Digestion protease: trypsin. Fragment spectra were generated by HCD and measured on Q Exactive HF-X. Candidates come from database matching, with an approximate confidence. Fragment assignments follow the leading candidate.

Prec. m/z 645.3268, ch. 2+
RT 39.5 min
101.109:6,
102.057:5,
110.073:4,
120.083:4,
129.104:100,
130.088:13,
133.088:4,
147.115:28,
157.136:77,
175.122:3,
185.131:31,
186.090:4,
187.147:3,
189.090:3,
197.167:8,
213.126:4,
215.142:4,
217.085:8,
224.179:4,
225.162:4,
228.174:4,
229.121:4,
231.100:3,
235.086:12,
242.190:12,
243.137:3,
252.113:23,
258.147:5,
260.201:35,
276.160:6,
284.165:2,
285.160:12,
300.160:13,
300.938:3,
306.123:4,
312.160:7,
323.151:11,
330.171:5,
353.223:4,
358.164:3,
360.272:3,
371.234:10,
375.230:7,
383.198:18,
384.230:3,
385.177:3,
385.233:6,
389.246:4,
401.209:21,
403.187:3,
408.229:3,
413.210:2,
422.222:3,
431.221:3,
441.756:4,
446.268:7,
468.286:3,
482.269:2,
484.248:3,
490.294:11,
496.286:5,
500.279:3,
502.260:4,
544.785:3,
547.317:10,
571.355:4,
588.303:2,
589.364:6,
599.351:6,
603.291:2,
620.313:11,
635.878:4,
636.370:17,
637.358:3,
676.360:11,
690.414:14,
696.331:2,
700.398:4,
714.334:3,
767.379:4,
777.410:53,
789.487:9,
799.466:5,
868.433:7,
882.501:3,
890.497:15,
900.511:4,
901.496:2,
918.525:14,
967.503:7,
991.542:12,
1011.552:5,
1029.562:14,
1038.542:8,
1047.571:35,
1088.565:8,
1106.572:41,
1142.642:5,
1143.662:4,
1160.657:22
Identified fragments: 147.115 y1 +K; 408.229 y3 +NF; 620.313 y5 +PD; 868.433 y7 +TF; 967.503 y8 +V; 1038.542 y9 +A; 588.303 y10^2+ +H; 252.113 b2 +NH; 323.151 b3 +A; 422.222 b4 +V; 129.104 y1-H2O; 130.088 y1-NH3; 603.291 y5-NH3; 235.086 b2-NH3; 306.123 b3-NH3; 101.109 immonium K; 110.073 immonium H; 120.083 immonium F
Peptide matches: {"NHAVTFPDNFK": "90%"}
Modified residues: none
Precursor mass error: +14.7 ppm
Share of listed intensity explained: 25%
Backbone bonds with an ion: 7 of 10
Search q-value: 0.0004
Protein match: Nucleoid-associated protein (MX635_04515, A0AAW8R767)
Protein positions: 276-286
Observed mass: 1288.639 Da
Residues whose order the peaks leave open: T5-F6, P7-D8, N9-F10
Another precursor seems to contribute: KLEEVTVTELK [z=2] - 242.190 b2; 260.201 y2; 371.234 b3; 389.246 y3; 490.294 y4; 500.279 b4; 589.364 y5; 599.351 b5; 690.414 y6; 700.398 b6; 789.487 y7; 799.466 b7; 900.511 b8; 918.525 y8; 1029.562 b9; 1047.571 y9; 1142.642 b10; 1160.657 y10